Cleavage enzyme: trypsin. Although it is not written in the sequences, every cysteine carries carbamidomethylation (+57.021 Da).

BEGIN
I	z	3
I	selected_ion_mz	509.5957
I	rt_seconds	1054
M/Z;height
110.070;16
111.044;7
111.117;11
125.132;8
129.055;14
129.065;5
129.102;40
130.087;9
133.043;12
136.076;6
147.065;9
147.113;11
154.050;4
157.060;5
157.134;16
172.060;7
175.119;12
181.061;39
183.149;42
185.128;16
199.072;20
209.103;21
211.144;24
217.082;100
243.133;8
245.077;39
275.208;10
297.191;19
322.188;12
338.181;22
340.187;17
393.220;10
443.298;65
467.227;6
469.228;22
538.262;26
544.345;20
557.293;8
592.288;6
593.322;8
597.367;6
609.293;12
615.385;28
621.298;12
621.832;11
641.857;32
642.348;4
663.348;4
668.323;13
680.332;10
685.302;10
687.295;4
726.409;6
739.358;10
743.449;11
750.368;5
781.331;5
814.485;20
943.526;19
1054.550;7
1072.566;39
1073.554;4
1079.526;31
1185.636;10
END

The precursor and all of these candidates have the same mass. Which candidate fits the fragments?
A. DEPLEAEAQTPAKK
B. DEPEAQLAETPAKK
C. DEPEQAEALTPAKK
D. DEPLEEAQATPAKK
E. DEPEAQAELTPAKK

The peptide is DEPLEEAQATPAKK (D). b and y ion matches: 11 for A, 8 for B, 8 for C, 13 for D and 8 for E.

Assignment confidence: very high, 99%
Peak annotations: {"217.082": "a2", "443.298": "y4", "183.149": "PL-28 internal", "129.102": "y1-18", "245.077": "b2", "1072.566": "y10", "641.857": "y12^2", "615.385": "y6", "211.144": "PL internal", "469.228": "EPLE internal", "544.345": "y5", "814.485": "y8", "297.191": "PAK internal", "943.526": "y9", "340.187": "EPL internal", "668.323": "PLEEAQ internal", "147.113": "y1", "743.449": "y7", "275.208": "y2", "1185.636": "y11", "130.087": "y1-17", "593.322": "y11^2", "243.133": "LE internal", "1054.550": "y10-18", "726.409": "y7-17", "597.367": "y6-18"}
Probable second peptide in the scan: AHIASEACM(+15.99)AEYR/3 at m/z 508.89, with y1 175.119, b2 209.103, b3 322.188, y2 338.181, y3 467.227, y4 538.262, b7 680.332, y5 685.302